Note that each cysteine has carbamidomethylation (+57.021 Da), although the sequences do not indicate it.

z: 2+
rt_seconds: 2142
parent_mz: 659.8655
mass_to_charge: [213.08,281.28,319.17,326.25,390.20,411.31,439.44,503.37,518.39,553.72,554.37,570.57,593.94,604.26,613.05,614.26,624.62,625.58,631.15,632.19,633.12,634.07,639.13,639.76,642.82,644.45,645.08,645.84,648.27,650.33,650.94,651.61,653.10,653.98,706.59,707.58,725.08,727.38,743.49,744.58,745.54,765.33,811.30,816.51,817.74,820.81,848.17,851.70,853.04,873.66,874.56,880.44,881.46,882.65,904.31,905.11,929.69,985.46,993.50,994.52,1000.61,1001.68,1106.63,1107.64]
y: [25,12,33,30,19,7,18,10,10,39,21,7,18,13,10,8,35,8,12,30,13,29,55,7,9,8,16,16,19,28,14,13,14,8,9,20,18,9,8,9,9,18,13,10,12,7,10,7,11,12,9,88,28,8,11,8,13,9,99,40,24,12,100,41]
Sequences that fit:
#1 VLIIDDFLAN(+0.98)GK, probable
Molecular formula: C61H99N13O19 | Theoretical neutral mass: 1317.7180 Da | Cleavages seen: 8 of 11 | Stretches of unproven order: V1-L2, N10-K12
Marked peaks:
  213.08 b2
  319.17 y3
  326.25 b3
  390.20 y4
  411.31 a4
  439.44 b4
  503.37 y5
  553.72 y10^2
  554.37 b5
  650.33 y6
  650.94 prec-H2O^2
  765.33 y7
  816.51 b7
  880.44 y8
  881.46 y8 13C
  929.69 b8
  993.50 y9
  994.52 y9 13C
  1000.61 b9
  1001.68 b9 13C
  1106.63 y10
  1107.64 y10 13C

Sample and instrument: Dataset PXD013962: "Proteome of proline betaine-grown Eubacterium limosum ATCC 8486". The sample material stems from Eubacterium limosum. Sample details: strain: ATCC 8486; material: cells; medium: defined medium with 50 mM proline betaine; treatment: growth substrate proline betaine. Digestion of the proteins employed trypsin. Measurements were performed with Orbitrap Fusion as the instrument. The fragment scans are low resolution (about ±0.5 m/z).